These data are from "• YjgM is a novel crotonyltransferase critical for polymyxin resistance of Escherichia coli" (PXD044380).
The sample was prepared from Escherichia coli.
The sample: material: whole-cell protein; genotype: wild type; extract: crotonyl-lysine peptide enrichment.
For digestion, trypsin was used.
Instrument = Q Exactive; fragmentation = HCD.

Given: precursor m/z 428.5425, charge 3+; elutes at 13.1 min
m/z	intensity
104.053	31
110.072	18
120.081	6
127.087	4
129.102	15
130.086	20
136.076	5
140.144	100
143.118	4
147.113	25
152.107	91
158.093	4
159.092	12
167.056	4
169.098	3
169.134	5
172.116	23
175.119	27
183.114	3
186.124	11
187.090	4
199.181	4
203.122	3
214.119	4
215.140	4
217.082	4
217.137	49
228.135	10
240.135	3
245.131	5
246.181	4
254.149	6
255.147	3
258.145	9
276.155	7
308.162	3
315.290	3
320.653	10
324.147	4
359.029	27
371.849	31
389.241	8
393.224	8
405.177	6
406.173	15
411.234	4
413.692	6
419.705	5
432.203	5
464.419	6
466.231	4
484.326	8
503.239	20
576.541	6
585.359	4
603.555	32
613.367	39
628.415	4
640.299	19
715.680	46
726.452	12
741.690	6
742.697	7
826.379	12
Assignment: MLNVWHAC[Carbamidomethyl]PR (confidence 99%)
Modified residues: carbamidomethylation on C8 | Chemical formula: C56H86N18O13S2 | Matched intensity: 26% | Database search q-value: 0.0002 | Source protein: UPF0304 protein YfbU (yfbU, Q8XCV1) | Position in protein: 140-149 | Protein's organism: Escherichia coli | Order not shown by the fragments: M1-L2, N3-V4, C8-P9
Peak annotations: 175.119 y1, 432.203 y3, 503.239 y4, 640.299 y5, 320.653 y5²⁺, 826.379 y6, 413.692 y6²⁺, 245.131 b2, 158.093 y1-NH3, 255.147 y2-NH3, 405.177 y6-NH3²⁺, 217.137 a2, 104.053 imm. M, 110.072 imm. H, 159.092 imm. W